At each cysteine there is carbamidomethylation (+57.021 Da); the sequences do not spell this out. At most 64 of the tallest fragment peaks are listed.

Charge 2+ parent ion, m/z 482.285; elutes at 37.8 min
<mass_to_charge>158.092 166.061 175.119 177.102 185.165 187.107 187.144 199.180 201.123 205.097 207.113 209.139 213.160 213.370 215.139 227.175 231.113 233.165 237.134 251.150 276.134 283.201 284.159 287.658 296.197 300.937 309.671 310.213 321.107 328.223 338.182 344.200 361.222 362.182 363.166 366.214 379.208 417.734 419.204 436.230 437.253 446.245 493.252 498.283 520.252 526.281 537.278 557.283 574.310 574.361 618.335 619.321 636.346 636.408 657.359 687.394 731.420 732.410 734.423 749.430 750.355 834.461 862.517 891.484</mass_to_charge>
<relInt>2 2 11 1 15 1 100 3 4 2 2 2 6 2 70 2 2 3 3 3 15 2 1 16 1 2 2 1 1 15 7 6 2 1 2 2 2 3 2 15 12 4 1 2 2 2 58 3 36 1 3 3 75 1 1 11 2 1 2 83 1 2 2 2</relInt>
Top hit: TLIVTGGFR [near certain, 99%]
Mods: none
Intensity explained: 75%
Residues whose order the peaks leave open: G7-F8
Annotated peaks: 187.144 [a_2+], 749.430 [y_7+], 636.346 [y_6+], 215.139 [b_2+], 537.278 [y_5+], 436.230 [y_4+], 185.165 [int(IV-CO)], 328.223 [b_3+], 175.119 [y_1+], 213.160 [int(IV)], 201.123 [int(VT)], 199.180 [int(LI-CO)], 618.335 [y_6-H2O+], 619.321 [y_6-NH3+], 520.252 [y_5-NH3+], 227.175 [int(LI)], 379.208 [y_3+], 158.092 [y_1-NH3+], 366.214 [y_7-H2O++], 862.517 [y_8+], 309.671 [y_6-H2O++], 363.166 [int(TGGF)], 419.204 [y_4-NH3+], 731.420 [y_7-H2O+], 205.097 [int(GF)], 362.182 [y_3-NH3+], 177.102 [int(GF-CO)], 732.410 [y_7-NH3+], 310.213 [b_3-H2O+]

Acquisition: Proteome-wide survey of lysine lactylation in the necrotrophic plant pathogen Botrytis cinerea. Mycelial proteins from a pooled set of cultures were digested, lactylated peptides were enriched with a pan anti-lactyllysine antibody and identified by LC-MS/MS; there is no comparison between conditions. Recorded for this sample: organism: Botrytis cinerea; strain: B05.10; material: mycelium; genotype: wild type; medium: YEPD; extract: anti-lactyllysine enriched tryptic peptides. Digestion was done with trypsin. Mass spectrometer: Q Exactive HF. Fragmentation method: HCD.